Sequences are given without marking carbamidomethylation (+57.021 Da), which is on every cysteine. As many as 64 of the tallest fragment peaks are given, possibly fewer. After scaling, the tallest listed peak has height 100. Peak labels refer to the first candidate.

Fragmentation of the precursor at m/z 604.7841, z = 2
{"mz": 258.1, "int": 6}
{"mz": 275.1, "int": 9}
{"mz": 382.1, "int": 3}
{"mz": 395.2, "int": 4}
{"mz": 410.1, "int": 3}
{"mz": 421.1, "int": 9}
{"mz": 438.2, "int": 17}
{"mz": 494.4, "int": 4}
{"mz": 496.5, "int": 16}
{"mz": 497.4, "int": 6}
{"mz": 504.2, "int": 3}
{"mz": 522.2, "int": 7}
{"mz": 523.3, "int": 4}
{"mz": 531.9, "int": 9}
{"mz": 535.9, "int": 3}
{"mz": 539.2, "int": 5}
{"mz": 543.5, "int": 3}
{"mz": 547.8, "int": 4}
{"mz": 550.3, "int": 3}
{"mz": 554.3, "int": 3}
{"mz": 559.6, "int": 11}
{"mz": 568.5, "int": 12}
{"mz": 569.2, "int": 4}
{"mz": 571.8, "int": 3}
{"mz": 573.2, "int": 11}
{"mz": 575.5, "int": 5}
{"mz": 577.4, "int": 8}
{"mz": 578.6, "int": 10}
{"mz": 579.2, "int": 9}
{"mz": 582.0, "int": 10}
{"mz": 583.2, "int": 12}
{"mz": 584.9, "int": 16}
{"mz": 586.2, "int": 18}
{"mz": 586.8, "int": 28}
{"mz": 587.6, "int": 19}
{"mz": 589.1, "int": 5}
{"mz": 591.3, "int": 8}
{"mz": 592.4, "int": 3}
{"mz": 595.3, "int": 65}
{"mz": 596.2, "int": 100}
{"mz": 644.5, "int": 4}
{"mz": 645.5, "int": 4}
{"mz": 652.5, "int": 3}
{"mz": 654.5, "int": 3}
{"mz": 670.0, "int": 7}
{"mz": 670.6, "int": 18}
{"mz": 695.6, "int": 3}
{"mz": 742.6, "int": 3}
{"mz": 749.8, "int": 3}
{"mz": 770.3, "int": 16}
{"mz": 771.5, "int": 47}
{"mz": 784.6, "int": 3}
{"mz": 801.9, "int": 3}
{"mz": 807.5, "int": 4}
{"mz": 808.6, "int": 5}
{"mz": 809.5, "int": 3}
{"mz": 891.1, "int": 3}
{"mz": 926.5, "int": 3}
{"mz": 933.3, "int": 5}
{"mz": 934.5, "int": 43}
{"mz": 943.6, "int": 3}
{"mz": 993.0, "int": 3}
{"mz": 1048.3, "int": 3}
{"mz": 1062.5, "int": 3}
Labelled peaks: 596.2 is parent-H2O++, 771.5 is y7, 934.5 is y8, 670.6 is y6, 438.2 is b3, 496.5 is y4, 421.1 is b3-NH3, 275.1 is b2, 522.2 is b4-NH3, 258.1 is b2-NH3, 497.4 is y4 M+1, 539.2 is b4, 410.1 is a3, 652.5 is y6-H2O
Proposed peptide: CNYTSSELTK[Label:13C(6)] [confident, 99%]
Precursor mass error: +4.1 ppm
Intensity explained: 43%
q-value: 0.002
Measured neutral mass: 1207.554 Da
Order not fixed by the main ion series: C1-N2, E7-K10

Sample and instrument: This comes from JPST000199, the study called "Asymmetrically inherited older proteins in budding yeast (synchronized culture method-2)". organism=Saccharomyces cerevisiae. Sample details: run type: fraction series; material: mother cells; time: one synchronized cell cycle from virgin G1 cells; fraction: 8. Protease: trypsin. The mass spectrometer was LTQ Orbitrap. Fragment m/z values are accurate only to about 0.5.